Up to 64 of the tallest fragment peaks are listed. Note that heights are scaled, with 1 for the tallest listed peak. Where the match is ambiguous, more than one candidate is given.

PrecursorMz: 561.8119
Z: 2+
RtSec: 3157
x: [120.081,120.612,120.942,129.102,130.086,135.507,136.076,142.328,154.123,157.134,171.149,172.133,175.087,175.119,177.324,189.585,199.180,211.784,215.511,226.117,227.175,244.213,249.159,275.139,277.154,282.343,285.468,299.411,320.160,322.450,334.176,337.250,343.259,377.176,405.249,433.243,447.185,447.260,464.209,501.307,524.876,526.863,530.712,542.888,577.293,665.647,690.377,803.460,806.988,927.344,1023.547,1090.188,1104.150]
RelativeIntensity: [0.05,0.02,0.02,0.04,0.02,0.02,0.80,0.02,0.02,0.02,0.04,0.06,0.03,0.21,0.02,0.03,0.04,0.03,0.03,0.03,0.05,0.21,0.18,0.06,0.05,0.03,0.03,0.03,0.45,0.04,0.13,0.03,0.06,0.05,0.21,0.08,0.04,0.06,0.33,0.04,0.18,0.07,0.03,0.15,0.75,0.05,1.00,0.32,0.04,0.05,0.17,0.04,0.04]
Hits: {"VGYIIISSDR": "99%"}
Modifications: none; Calculated monoisotopic mass: 1121.6081 Da; Share of listed intensity explained: 75%; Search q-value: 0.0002; Protein: ATP synthase gamma chain (atpG, A0A2K8UGA9); Species: Candidatus Thiodictyon; Neutral mass: 1121.609 Da; Residues whose order the peaks leave open: G2-Y3, S8-D9
Marked peaks:
690.377,y(6)
136.076,Imm-Y
577.293,y(5)
320.160,b(3)
464.209,y(4)
803.460,y(7)
405.249,a(4)
175.119,y(1)
249.159,internal YI-CO
1023.547,y(9)
334.176,internal GYI
433.243,b(4)
447.260,internal GYII
277.154,internal YI
227.175,internal II
377.176,y(3)
199.180,internal II-CO
129.102,a(2)
447.185,y(4)-NH3

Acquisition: Biological source: Candidatus Thiodictyon syntrophicum str. Cad16. The sample: strain: Cad16T; genome: GCA_002813775.1; material: cells from in situ dialysis bag culture; medium: autotrophic Pfennig's medium II; setting: Lake Cadagno chemocline, in situ. Cleavage enzyme: trypsin. Instrument and fragmentation method: Q Exactive, HCD.